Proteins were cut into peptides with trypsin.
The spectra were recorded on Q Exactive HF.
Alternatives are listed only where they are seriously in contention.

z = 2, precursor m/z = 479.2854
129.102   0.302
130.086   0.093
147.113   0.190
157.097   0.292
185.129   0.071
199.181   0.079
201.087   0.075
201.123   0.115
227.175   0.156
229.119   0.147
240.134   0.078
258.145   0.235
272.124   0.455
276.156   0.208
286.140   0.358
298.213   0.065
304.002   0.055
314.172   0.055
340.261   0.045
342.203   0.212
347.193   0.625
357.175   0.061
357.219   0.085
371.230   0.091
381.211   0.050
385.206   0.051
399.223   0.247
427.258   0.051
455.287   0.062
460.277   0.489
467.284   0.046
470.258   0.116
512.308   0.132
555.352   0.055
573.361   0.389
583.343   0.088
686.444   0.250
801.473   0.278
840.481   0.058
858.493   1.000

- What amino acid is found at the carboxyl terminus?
  Residue: lysine (K).

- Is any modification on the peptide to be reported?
  Negative.

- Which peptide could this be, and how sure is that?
  VGDLLLAEK, confident

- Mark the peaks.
  147.113 y1; 276.156 y2; 347.193 y3; 460.277 y4; 573.361 y5; 686.444 y6; 801.473 y7; 858.493 y8; 157.097 b2; 272.124 b3; 385.206 b4; 130.086 y1-NH3; 258.145 y2-H2O; 555.352 y5-H2O; 840.481 y8-H2O; 129.102 a2; 185.129 internal LA; 199.181 internal LL-CO; 201.087 internal AE; 201.123 internal DL-CO; 227.175 internal LL; 229.119 internal DL; 286.140 internal GDL; 298.213 internal LLA; 314.172 internal LAE; 340.261 internal LLL; 342.203 internal DLL; 399.223 internal GDLL; 427.258 internal LLAE; 455.287 internal DLLL